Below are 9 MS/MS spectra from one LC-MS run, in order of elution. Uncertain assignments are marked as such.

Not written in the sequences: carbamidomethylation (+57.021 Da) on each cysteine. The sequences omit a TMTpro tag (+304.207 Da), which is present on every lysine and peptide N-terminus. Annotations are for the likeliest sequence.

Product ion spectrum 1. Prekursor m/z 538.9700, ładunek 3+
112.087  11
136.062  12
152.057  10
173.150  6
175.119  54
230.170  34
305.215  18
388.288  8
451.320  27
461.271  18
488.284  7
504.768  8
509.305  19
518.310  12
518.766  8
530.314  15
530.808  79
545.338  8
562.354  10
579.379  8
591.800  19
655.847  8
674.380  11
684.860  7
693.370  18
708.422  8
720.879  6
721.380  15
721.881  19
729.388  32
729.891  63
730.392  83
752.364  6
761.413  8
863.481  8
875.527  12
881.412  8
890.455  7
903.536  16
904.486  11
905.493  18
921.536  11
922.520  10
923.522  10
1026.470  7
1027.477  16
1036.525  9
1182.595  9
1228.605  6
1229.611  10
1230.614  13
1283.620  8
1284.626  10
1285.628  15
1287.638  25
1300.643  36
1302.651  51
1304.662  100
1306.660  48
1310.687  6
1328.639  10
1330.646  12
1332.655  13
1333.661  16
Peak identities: imm. R-NH3 (112.087); intact tag (305.215); y(1) (451.320); b(6)++ (518.766); b(2)-NH3 (545.338); y(2) (579.379); b(3)-NH3 (674.380); y(3) (708.422); b(4)-NH3 (761.413); b(5)-NH3 (890.455); b(6) (1036.525)
Possible identities:
#1 TRESEEQK: 90%
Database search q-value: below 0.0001

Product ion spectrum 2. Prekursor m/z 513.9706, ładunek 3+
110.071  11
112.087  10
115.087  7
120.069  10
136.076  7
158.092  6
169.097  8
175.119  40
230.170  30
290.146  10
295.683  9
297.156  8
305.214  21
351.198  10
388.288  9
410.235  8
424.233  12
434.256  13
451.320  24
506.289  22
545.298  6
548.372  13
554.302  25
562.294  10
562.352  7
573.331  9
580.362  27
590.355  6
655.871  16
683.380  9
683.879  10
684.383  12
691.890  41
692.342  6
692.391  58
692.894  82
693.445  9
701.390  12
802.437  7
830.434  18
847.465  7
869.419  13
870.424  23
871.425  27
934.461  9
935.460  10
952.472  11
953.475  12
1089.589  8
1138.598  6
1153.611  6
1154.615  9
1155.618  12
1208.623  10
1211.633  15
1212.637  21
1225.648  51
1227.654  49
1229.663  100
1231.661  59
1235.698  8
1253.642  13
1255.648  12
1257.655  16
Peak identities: imm. R-NH3 (112.087); b(2)++ (295.683); intact tag (305.214); b(3)-NH3++ (351.198); b(4)++ (424.233); b(1) (434.256); y(1) (451.320); b(6)++ (545.298); y(2)-H2O (562.352); b(2)-NH3 (573.331); y(2) (580.362); b(2) (590.355); y(3) (693.445); b(3)-NH3 (701.390); b(4)-NH3 (830.434); b(4) (847.465); b(6) (1089.589)
Possible identities:
#1 ERQELEK: 50%
#2 ERQEIEK: 50%
Leucine and isoleucine cannot be told apart here.

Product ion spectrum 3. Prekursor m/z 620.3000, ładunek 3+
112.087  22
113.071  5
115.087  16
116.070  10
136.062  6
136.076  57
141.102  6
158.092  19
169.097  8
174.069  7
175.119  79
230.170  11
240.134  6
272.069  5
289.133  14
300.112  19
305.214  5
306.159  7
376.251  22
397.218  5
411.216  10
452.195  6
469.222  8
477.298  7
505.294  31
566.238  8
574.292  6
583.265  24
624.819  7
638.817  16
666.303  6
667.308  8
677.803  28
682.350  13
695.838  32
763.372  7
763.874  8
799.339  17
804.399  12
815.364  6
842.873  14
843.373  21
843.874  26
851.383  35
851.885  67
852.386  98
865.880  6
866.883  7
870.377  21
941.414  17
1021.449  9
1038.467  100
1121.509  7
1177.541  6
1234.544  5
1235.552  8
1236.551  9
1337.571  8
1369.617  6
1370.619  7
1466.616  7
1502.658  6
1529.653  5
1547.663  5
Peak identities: imm. R-NH3 (112.087); imm. Y (136.076); int(PA-CO) (141.102); y(1)-NH3 (158.092); int(PA) (169.097); y(1) (175.119); int(PAA) (240.134); y(2)-NH3 (289.133); intact tag (305.214); y(2) (306.159); b(1) (376.251); b(4)++ (411.216); y(3)-NH3 (452.195); y(3) (469.222); a(2) (477.298); b(2) (505.294); y(4)-NH3 (566.238); b(8)++ (574.292); y(4) (583.265); b(9)++ (638.817); y(11)++ (677.803); b(10)++ (695.838); y(6) (799.339); b(4)-NH3 (804.399); y(7) (870.377); y(8) (941.414); y(9)-NH3 (1021.449); y(9) (1038.467); y(10)-NH3 (1177.541); y(11)-NH3 (1337.571); y(12)-NH3 (1466.616)
Possible identities:
#1 AECRPAASENYMR: 99%
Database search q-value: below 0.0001

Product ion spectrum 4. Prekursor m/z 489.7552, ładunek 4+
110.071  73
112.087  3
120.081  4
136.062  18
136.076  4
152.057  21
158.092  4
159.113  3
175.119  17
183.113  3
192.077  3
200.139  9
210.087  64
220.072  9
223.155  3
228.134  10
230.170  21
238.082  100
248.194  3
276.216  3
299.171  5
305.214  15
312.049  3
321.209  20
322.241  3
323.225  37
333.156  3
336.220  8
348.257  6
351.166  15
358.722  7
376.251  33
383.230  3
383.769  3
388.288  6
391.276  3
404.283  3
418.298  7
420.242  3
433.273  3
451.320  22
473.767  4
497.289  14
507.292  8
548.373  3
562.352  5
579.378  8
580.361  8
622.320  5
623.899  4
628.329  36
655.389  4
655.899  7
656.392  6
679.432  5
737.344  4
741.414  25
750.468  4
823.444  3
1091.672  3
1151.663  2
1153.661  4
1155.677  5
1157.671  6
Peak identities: imm. H (110.071); intact tag (305.214); a(1) (348.257); y(3)++ (358.722); b(1) (376.251); y(1) (451.320); y(5)++ (473.767); b(2) (507.292); y(2)-NH3 (562.352); y(2) (579.378); b(3) (622.320); b(4) (737.344)
Possible identities:
#1 AMDDSSVTEHQK: 99%
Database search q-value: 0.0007

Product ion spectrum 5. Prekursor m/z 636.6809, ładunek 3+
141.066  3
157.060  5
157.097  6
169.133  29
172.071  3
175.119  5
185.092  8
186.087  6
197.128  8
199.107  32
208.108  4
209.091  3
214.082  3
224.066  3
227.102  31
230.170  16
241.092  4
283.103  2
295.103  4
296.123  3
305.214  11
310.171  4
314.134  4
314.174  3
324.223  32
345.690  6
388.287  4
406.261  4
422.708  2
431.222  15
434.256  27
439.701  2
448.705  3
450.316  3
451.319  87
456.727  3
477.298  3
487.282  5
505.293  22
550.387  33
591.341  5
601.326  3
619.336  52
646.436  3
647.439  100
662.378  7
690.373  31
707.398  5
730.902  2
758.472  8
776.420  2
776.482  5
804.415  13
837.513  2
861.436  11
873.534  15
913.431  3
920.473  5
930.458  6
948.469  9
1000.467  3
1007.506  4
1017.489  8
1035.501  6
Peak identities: int(SP-CO) (157.097); int(PV-CO) (169.133); int(NG) (172.071); int(SP) (185.092); int(AN) (186.087); int(PV) (197.128); int(PE-CO) (199.107); int(PE-H2O) (209.091); int(PE) (227.102); int(SPE-H2O) (296.123); intact tag (305.214); int(SPE) (314.134); y(3)++ (324.223); a(1) (406.261); b(1) (434.256); y(1) (451.319); a(2) (477.298); b(2)-H2O (487.282); b(2) (505.293); y(2) (550.387); a(3) (591.341); b(3)-H2O (601.326); b(3) (619.336); y(3) (647.439); a(4) (662.378); b(4) (690.373); y(4)-H2O (758.472); a(5) (776.420); y(4) (776.482); b(5) (804.415); b(6) (861.436); y(5) (873.534); a(7) (920.473); b(7)-H2O (930.458); b(7) (948.469); a(8) (1007.506); b(8)-H2O (1017.489); b(8) (1035.501)
Possible identities:
#1 EANANGSSPEPVK: 99%
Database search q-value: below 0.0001

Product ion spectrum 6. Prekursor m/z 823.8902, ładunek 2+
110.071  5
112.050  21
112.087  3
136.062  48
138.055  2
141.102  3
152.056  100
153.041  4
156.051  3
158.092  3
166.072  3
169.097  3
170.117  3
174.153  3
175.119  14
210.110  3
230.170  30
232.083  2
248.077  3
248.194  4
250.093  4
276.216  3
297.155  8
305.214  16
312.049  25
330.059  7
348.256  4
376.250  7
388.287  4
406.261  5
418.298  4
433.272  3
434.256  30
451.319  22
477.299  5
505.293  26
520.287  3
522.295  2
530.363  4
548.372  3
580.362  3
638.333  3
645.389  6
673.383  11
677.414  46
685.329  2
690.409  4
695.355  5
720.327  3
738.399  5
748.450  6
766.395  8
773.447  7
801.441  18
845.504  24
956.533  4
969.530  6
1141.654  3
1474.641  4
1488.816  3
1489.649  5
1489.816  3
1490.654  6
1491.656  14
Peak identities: imm. R-NH3 (112.087); y(1)-NH3 (158.092); y(1) (175.119); intact tag (305.214); b(3) (685.329); y(7) (720.327)
Possible identities:
#1 YGCIENTGTGDR: 90%
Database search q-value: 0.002
Apparently also in the isolation window: EAPAQPAPEK (2+, m/z 823.47): y(1) (451.319); b(2) (505.293); y(2) (580.362); b(4) (673.383); y(3) (677.414); y(4) (748.450); b(5) (801.441); y(5) (845.504); b(7) (969.530); y(8) (1141.654)

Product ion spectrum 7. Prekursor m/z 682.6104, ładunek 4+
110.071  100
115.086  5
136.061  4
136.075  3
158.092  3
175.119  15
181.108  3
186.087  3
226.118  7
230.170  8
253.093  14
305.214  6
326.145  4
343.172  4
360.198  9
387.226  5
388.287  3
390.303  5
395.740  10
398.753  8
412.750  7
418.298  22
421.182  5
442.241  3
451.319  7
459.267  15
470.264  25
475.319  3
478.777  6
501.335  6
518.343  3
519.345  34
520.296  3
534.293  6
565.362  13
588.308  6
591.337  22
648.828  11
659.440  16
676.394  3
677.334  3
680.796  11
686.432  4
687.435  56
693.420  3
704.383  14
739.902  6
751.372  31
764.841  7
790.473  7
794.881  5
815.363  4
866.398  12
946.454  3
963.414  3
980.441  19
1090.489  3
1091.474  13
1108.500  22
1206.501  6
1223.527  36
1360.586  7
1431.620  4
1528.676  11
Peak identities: intact tag (305.214); y(4)-NH3++ (387.226); y(4)++ (395.740); y(1) (451.319); y(2) (565.362); b(5)++ (591.337); y(3)-NH3 (676.394); y(3) (693.420); b(7)++ (704.383); b(8)++ (739.902); y(4) (790.473)
Possible identities:
#1 KAEEDPEAADSGEPQNK: 90%
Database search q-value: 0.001
Apparently also in the isolation window: ITPAHDQNDYEVGQR (3+, m/z 683.01): y(1) (175.119); y(3) (360.198); y(4) (459.267); b(2) (519.345); y(5) (588.308); b(4) (687.435); y(6) (751.372); y(7) (866.398); y(8) (980.441); y(9) (1108.500); y(10) (1223.527); y(11) (1360.586); y(12) (1431.620); y(13) (1528.676)

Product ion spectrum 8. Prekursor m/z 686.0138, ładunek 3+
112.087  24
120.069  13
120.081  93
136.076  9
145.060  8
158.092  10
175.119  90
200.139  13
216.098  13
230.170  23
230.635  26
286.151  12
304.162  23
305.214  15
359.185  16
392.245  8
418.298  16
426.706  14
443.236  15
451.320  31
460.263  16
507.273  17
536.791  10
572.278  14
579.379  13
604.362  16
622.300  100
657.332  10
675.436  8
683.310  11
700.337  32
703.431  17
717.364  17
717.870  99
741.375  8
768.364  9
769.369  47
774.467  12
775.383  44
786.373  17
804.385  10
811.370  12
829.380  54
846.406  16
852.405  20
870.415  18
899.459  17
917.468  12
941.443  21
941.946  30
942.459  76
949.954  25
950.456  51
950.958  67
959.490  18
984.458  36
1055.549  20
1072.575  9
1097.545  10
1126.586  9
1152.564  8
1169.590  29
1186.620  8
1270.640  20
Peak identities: imm. R-NH3 (112.087); imm. F (120.081); y(1)-NH3 (158.092); y(1) (175.119); int(TN) (216.098); y(3)++ (230.635); y(2)-H2O (286.151); y(2) (304.162); intact tag (305.214); y(5)++ (359.185); b(1) (392.245); y(3)-NH3 (443.236); y(3) (460.263); b(2) (507.273); y(8)++ (536.791); y(4)-NH3 (572.278); b(3) (622.300); y(5)-NH3 (700.337); y(5) (717.364); y(11)++ (717.870); a(4) (741.375); b(4) (769.369); y(12)++ (775.383); y(6)-NH3 (829.380); y(6) (846.406); b(5)-H2O (852.405); b(5) (870.415); y(7)-NH3 (942.459); y(7) (959.490); b(6) (984.458); y(8)-NH3 (1055.549); y(8) (1072.575); b(7) (1097.545); y(9)-NH3 (1169.590); y(9) (1186.620); y(10)-NH3 (1270.640)
Possible identities:
#1 SDDFTNLLEQERER: 99%
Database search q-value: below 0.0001

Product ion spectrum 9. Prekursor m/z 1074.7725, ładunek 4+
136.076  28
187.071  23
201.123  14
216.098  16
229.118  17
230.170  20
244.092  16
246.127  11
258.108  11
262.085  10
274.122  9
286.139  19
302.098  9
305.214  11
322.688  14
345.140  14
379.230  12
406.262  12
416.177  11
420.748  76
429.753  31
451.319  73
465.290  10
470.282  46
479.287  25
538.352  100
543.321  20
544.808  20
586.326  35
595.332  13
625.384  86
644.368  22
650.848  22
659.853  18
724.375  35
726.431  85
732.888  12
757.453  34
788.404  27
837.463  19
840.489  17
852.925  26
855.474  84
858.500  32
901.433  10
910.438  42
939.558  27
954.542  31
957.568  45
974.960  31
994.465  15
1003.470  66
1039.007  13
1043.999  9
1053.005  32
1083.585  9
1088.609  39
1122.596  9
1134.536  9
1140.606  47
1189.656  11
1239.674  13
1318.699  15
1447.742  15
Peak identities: imm. Y (136.076); int(EG) (187.071); int(TV) (201.123); int(TN) (216.098); int(EV) (229.118); int(NE) (244.092); int(CI-CO) (246.127); int(EQ) (258.108); int(TC) (262.085); int(CI) (274.122); int(EGV) (286.139); int(DEG) (302.098); intact tag (305.214); b(3)++ (322.688); int(TNE) (345.140); b(4)++ (379.230); b(1) (406.262); int(ATNE) (416.177); b(5)-H2O++ (420.748); b(5)++ (429.753); y(1) (451.319); b(6)-H2O++ (470.282); b(6)++ (479.287); y(2) (538.352); b(2) (543.321); b(7)++ (544.808); b(8)-H2O++ (586.326); b(8)++ (595.332); y(3) (625.384); b(3) (644.368); b(9)-H2O++ (650.848); b(9)++ (659.853); b(10)++ (724.375); y(4) (726.431); b(4) (757.453); b(11)++ (788.404); y(5)-H2O (837.463); b(5)-H2O (840.489); b(12)++ (852.925); y(5) (855.474); b(5) (858.500); b(13)-H2O++ (901.433); b(13)++ (910.438); b(6)-H2O (939.558); y(6) (954.542); b(6) (957.568); b(14)++ (974.960); b(15)-H2O++ (994.465); b(15)++ (1003.470); b(16)-H2O++ (1043.999); b(16)++ (1053.005); y(7) (1083.585); b(7) (1088.609); y(8)-H2O (1122.596); b(17)++ (1134.536); y(8) (1140.606); b(8) (1189.656); y(9) (1239.674); b(9) (1318.699); b(10) (1447.742)
Possible identities:
#1 THTLTVMTEEQEDEGVYTCIATNEVGEVETSSK: 99%
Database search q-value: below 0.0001

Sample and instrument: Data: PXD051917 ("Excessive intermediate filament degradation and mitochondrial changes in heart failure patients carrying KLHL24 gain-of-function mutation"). In terms of species, the sample is from Homo sapiens. Digestion protease: trypsin. Instrument: Orbitrap Exploris 480; fragmentation: HCD.